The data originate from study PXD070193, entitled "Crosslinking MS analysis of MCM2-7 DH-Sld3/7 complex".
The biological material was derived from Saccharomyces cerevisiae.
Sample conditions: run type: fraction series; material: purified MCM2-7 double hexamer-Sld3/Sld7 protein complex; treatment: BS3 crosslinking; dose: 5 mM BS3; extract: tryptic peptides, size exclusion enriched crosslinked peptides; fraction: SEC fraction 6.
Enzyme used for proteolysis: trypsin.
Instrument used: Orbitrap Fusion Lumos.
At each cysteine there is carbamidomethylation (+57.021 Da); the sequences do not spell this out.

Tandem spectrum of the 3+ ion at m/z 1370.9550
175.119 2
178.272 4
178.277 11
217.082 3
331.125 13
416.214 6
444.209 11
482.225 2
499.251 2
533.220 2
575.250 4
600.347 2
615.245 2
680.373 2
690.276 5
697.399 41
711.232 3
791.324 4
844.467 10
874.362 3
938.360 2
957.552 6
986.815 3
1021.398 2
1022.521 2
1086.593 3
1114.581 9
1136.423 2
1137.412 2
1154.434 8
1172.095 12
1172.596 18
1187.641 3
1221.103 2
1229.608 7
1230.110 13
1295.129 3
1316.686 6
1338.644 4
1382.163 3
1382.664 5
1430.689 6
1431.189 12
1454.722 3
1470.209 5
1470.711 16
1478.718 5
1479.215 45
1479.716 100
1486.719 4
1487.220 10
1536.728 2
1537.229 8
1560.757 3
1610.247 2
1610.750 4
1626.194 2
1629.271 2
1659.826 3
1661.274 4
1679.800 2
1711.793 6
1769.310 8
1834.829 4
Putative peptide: SENLMDTTM[Oxidation]DPPSSMN[Deamidated]DALREVVEDETELFPPNLTR
Match confidence: near certain, 98%
Formula: C171H272N44O67S3 | Matched intensity: 84% | Cleavages seen: 27 of 35 | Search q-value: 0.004 | Protein: DNA replication licensing factor MCM7 (MCM7, P38132) | Order not shown by the fragments: S1-E2, A18-L19, R20-V22, E24-D25, P32-T35
Identified fragments:
y1: 175.119
b2: 217.082
b3: 331.125
a4: 416.214
b4: 444.209
b5: 575.250
y5: 600.347
int(PPSSMN[Deamidated]): 615.245
y6-NH3: 680.373
b6: 690.276
y6: 697.399
b7: 791.324
y7: 844.467
b8-H2O: 874.362
y8: 957.552
b9-H2O: 1021.398
y17(2+): 1022.521
y9: 1086.593
y19(2+): 1114.581
b10-H2O: 1136.423
b10-NH3: 1137.412
b10: 1154.434
y20(2+): 1172.095
y20(2+) iso1: 1172.596
y10: 1187.641
y21-NH3(2+): 1221.103
y21(2+): 1229.608
y21(2+) iso1: 1230.110
y22(2+): 1295.129
y11: 1316.686
y23(2+): 1338.644
y24(2+): 1382.163
y24(2+) iso1: 1382.664
y25(2+): 1430.689
y25(2+) iso1: 1431.189
y26-H2O(2+): 1470.209
y26-NH3(2+): 1470.711
y26(2+): 1479.215
y26(2+) iso1: 1479.716
y27(2+): 1536.728
y27(2+) iso1: 1537.229
y13: 1560.757
y28(2+): 1610.247
y28(2+) iso1: 1610.750
y14: 1659.826